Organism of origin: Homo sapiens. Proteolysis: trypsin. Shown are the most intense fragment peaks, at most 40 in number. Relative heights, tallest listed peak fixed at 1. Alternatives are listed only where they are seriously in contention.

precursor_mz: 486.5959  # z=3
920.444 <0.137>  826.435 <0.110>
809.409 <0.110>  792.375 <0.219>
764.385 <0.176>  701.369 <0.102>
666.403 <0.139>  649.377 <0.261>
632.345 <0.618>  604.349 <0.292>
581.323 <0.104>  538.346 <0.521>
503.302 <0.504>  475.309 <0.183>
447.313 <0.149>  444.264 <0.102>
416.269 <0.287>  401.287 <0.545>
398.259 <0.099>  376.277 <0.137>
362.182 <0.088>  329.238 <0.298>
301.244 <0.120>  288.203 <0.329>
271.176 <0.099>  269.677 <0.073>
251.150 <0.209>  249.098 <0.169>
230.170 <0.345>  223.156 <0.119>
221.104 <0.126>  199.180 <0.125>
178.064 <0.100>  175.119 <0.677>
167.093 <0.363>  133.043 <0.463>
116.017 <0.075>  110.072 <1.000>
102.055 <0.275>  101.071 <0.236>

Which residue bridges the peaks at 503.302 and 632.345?
The two peaks differ by 129.043; this matches glutamate (E), residue mass 129.043.

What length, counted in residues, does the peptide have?
It has 10 residues.

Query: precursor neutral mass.
With 1.00728 as the proton mass, (m/z − 1.00728) × 3 = 1456.766 Da.

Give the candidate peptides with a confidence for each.
(+229.16)-VSSEC(+57.02)QHLIR - 99%

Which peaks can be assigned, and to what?
immonium Q (101.071); immonium E (102.055); immonium H (110.072); immonium C(cam) (133.043); y1 (175.119); HL-CO internal (223.156); cleaved tag (230.170); HL internal (251.150); y4++ (269.677); y2-NH3 (271.176); y2 (288.203); a1 (301.244); b1 (329.238); b2-H2O (398.259); y3 (401.287); b2 (416.269); a3 (475.309); b3 (503.302); y4 (538.346); a4 (604.349); b4 (632.345); y5-NH3 (649.377); y5 (666.403); a5 (764.385); b5 (792.375); y6-NH3 (809.409); y6 (826.435)

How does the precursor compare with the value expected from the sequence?
Calculated m/z: 486.5959; error: 0.0 ppm.